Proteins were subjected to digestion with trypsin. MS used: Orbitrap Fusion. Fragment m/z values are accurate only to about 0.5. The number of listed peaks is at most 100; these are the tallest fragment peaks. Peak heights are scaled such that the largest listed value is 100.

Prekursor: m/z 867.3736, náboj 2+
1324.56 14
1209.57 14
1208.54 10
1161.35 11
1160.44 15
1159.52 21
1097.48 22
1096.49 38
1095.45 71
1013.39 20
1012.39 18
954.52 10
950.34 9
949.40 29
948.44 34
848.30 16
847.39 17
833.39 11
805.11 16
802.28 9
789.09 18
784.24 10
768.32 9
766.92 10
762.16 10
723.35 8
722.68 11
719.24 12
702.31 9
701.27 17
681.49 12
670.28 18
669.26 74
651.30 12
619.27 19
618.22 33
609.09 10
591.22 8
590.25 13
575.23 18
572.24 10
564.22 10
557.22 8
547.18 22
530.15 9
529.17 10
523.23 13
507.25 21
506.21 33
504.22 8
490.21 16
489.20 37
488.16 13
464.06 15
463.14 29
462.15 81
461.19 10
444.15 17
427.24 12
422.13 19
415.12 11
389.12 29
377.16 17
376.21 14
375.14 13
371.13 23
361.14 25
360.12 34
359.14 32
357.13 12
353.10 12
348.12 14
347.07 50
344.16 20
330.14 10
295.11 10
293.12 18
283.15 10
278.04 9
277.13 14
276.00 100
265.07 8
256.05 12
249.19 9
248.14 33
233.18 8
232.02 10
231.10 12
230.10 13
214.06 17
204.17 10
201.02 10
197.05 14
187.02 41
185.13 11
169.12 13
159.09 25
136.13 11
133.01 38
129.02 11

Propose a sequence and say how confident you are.
DAC[Carbamidomethyl]DIFM[Oxidation]PVYEETK
Assignment confidence: almost certain

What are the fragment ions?
248.14 -> y2+, 377.16 -> y3+, 506.21 -> y4+, 669.26 -> y5+, 768.32 -> y6+, 1012.39 -> y8+, 1159.52 -> y9+, 187.02 -> b2+, 347.07 -> b3+, 462.15 -> b4+, 575.23 -> b5+, 230.10 -> y2-H2O+, 359.14 -> y3-H2O+, 360.12 -> y3-NH3+, 488.16 -> y4-H2O+, 489.20 -> y4-NH3+, 651.30 -> y5-H2O+, 847.39 -> y7-H2O+, 169.12 -> b2-H2O+, 444.15 -> b4-H2O+, 557.22 -> b5-H2O+, 159.09 -> a2+, 547.18 -> a5+, 136.13 -> Imm-Y, 463.14 -> b4+ iso1, 490.21 -> y4-NH3+ iso1, 670.28 -> y5+ iso1, 1160.44 -> y9+ iso1